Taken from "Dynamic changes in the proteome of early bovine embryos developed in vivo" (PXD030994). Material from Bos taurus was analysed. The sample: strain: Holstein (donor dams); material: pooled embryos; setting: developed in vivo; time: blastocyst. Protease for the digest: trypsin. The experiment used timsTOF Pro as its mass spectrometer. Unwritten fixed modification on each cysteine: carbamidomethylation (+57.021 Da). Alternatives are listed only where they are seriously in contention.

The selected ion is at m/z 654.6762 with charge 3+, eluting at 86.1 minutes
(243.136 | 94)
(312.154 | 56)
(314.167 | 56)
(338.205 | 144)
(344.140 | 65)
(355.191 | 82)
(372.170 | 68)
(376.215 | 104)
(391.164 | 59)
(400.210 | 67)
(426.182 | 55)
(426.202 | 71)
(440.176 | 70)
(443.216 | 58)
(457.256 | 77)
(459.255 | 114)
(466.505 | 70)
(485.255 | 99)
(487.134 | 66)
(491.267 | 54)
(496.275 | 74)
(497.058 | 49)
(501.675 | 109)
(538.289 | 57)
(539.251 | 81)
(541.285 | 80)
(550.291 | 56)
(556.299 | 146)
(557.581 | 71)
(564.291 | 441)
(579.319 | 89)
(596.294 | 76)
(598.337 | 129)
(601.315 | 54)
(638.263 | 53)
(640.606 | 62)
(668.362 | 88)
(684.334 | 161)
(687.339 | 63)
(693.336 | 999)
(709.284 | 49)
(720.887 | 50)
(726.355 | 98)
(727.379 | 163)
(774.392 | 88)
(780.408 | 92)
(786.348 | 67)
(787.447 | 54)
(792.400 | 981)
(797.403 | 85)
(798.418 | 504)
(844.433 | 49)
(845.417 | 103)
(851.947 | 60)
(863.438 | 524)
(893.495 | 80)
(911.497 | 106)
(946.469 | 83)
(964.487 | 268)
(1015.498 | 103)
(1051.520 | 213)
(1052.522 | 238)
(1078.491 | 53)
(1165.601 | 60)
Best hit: ELLELEALSTAVESTGTAK
Assignment confidence: 99%
Formula: C84H144N20O33
Calculated mass: 1961.0205 Da
Precursor error: -7.0 ppm
Explained intensity: 66%
From protein: Major vault protein (MVP, Q3SYU9)
Residues: 705-723
Protein's organism: Bos taurus
Peak assignments: 243.136 [b(2)] | 314.167 [int(LEA)] | 338.205 [b(3)-18] | 372.170 [int(ELE)] | 376.215 [y(4)] | 459.255 [y(5)-18] | 485.255 [b(4)] | 564.291 [y(6)] | 598.337 [b(5)] | 693.336 [y(7)] | 727.379 [b(6)] | 774.392 [y(8)-18] | 780.408 [b(7)-18] | 792.400 [y(8)] | 798.418 [b(7)] | 845.417 [y(9)-18] | 863.438 [y(9)] | 893.495 [b(8)-18] | 911.497 [b(8)] | 946.469 [y(10)-18] | 964.487 [y(10)] | 1051.520 [y(11)] | 1052.522 [y(11) 13C]